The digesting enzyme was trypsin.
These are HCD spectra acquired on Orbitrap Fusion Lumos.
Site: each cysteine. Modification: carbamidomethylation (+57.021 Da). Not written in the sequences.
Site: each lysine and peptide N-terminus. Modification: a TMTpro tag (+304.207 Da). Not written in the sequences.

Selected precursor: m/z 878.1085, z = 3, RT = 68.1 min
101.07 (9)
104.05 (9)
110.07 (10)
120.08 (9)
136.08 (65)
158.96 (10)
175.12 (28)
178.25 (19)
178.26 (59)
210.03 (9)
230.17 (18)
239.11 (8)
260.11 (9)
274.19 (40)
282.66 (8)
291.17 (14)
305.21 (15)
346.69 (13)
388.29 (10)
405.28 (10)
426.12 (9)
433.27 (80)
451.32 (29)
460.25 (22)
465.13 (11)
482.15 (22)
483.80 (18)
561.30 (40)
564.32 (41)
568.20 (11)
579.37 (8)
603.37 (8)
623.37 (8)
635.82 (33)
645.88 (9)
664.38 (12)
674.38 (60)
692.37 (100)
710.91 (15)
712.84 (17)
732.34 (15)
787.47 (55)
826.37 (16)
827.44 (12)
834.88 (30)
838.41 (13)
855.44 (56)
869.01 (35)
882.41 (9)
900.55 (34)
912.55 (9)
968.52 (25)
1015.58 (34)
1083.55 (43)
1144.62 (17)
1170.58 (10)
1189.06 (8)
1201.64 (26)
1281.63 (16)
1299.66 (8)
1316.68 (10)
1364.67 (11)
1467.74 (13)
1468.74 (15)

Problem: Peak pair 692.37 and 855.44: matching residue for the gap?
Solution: Difference 163.07, in line with tyrosine (Y) (residue mass 163.06).

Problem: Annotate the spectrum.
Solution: y1 (175.12), y2 (274.19), y4 (460.25), y5 (561.30), y6 (674.38), y7 (787.47), y8 (900.55), y9 (1015.58), y10 (1144.62), y11 (1201.64), b1 (433.27), b2 (564.32), b3 (692.37), b4 (855.44), b5 (968.52), b6 (1083.55), b7 (1170.58), b4-NH3 (838.41), a1 (405.28), a3 (664.38), a4 (827.44), internal MQ (260.11), Q immonium (101.07), M immonium (104.05), Y immonium (136.08), cleaved tag (305.21)

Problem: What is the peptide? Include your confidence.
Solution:
* QMQYLDSM[Oxidation]NGEDLLLTGEVR 0.90

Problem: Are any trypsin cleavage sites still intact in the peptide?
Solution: The peptide contains none.

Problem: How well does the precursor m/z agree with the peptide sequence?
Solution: The calculated m/z is 878.1021, so the error is +7.3 ppm.

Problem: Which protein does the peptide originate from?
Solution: Ubiquinol-cytochrome c reductase complex assembly factor 1 (Uqcc1, Q9CWU6), residues 251 to 270.

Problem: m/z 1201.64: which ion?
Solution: The peak at m/z 1201.64 comes from y11, that is, the last 11 residues (GEDLLLTGEVR), charge 1+.